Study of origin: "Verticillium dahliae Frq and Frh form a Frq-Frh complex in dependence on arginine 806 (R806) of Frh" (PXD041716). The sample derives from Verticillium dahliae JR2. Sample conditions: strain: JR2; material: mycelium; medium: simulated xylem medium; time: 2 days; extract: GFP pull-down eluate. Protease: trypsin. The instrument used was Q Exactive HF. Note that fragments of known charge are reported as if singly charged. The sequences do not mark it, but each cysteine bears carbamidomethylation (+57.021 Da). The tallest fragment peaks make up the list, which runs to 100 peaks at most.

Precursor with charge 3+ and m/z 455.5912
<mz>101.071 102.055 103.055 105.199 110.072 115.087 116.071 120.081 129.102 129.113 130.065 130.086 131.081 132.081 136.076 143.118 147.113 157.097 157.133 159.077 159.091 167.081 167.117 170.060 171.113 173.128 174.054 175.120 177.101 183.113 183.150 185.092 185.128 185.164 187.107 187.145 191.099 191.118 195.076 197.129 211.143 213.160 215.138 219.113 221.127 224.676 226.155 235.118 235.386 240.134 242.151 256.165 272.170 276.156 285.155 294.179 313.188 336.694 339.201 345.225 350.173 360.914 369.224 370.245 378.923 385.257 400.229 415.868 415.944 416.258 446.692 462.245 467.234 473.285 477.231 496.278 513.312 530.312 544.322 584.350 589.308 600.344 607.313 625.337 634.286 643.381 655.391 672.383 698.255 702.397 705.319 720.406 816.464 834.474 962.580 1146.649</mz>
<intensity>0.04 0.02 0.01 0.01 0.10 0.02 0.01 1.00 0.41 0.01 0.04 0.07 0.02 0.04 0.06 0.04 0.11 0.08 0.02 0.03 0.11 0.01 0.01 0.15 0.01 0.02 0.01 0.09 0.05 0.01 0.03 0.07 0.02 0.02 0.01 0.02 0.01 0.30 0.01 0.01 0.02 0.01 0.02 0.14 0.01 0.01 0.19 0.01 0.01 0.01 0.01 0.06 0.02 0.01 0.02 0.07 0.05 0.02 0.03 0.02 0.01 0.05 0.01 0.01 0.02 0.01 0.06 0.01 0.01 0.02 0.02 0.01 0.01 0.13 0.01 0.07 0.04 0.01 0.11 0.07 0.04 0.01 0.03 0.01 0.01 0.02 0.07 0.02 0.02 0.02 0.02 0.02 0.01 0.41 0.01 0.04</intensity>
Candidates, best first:
1) FASPKPLQTTFK | secure, 99%
Mods: none
Formula: C65H101N15O17
Theoretical neutral mass: 1363.7500 Da
Precursor mass error: +1.3 ppm
Explained intensity: 62%
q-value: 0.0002
Precursor neutral mass: 1363.752 Da
Peak assignments: immonium Q = 101.071, immonium F = 120.081, y1-18 = 129.102, y1-17 = 130.086, internal AS-28 = 131.081, y1 = 147.113, internal SP-28 = 157.097, internal AS = 159.077, internal SP-18 = 167.081, internal PL-28 = 183.150, internal SP = 185.092, a2 = 191.118, internal PL = 211.143, b2 = 219.113, internal PK = 226.155, internal LQ = 242.151, y2 = 294.179, internal SPK = 313.188, internal PLQ = 339.201, internal TTF = 350.173, y4 = 496.278, y9^2+ = 530.312, y11-18^2+ = 600.344, y5-17 = 607.313, y6-17 = 720.406, y7-18 = 816.464, y7 = 834.474, y8 = 962.580, y10 = 1146.649